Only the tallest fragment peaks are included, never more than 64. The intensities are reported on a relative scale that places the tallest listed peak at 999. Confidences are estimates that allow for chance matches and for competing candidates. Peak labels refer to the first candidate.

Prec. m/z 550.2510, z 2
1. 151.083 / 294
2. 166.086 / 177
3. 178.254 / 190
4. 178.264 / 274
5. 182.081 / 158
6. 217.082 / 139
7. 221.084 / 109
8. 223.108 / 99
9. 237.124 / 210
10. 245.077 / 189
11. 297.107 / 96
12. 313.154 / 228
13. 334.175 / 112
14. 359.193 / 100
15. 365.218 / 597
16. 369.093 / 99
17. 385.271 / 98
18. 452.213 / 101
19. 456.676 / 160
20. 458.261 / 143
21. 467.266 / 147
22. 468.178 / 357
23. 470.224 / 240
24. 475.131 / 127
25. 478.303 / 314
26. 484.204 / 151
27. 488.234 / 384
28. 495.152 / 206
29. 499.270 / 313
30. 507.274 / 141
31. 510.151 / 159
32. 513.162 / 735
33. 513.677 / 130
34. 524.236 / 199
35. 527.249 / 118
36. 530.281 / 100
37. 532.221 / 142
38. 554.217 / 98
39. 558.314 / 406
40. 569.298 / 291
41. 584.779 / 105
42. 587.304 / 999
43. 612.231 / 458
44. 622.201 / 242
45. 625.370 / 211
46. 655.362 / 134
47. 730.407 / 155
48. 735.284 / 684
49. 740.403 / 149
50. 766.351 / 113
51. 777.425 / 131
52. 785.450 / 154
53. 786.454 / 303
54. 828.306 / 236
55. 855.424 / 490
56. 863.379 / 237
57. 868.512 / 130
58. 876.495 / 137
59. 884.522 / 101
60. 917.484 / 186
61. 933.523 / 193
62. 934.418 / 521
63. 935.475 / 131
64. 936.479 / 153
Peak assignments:
- 166.086: y1+
- 237.124: y2+
- 365.218: y3+
- 478.303: y4+
- 625.370: y5+
- 740.403: y6+
- 855.424: y7+
- 245.077: b2+
- 475.131: b4+
- 622.201: b5+
- 735.284: b6+
- 863.379: b7+
- 934.418: b8+
- 217.082: a2+
First choice: DEDDFIKAF
Assignment confidence: near certain, 99%
Mass error: +0.4 ppm
Matched intensity: 29%
Cleavages seen: 7 of 8
Residues the ladder does not order: D1-E2

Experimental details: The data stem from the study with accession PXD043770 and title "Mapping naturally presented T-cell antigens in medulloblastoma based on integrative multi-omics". The sample was sourced from Homo sapiens. Experimental condition: material: brain tumor tissue; clinical group: medulloblastoma; extract: HLA class I immunoprecipitation (W6/32). The peptides went into the measurement without being digested by a protease. Acquisition details: instrument Orbitrap Fusion Lumos, fragmentation CID.